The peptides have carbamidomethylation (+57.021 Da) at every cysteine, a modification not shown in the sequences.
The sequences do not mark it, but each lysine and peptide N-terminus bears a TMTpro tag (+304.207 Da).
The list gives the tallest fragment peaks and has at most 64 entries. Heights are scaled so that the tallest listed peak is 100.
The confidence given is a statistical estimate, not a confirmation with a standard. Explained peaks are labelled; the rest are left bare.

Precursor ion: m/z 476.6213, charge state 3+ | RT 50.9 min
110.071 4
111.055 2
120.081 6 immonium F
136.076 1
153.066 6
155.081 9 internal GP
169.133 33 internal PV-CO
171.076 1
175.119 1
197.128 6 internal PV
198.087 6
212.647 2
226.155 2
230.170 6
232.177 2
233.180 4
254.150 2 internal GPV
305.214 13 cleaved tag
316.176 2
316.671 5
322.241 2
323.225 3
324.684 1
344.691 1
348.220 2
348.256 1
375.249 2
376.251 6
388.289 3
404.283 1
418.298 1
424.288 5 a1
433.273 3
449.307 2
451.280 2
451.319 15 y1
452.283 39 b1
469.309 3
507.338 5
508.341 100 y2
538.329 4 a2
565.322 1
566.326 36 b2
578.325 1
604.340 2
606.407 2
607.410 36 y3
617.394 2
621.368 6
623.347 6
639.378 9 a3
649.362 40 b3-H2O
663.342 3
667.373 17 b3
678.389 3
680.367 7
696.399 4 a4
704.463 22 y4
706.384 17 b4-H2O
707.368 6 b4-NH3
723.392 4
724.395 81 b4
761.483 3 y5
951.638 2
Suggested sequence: FNTGPVGK
Probability correct: 0.99
Elemental formula: C53[13C]14H108N12[15N]4O17 | Calculated mass: 1426.8429 Da | Error: -0.6 ppm | Cleavages seen: 7 of 7 | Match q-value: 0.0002 | Organism: Rattus norvegicus | Observed mass: 1426.842 Da

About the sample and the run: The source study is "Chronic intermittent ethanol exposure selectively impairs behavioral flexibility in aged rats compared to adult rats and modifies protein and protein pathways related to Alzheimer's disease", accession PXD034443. The biological source of the sample is Rattus norvegicus. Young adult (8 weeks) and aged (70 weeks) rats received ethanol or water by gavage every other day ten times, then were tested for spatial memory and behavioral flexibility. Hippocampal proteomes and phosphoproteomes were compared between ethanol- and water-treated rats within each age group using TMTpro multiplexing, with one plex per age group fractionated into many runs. Recorded for this sample: material: hippocampus; time: aged (70 weeks old at start); tmt mix: ethanol gavage and water gavage rats; fraction: 14. Cleavage enzyme: trypsin. The instrument in this experiment was Q Exactive HF.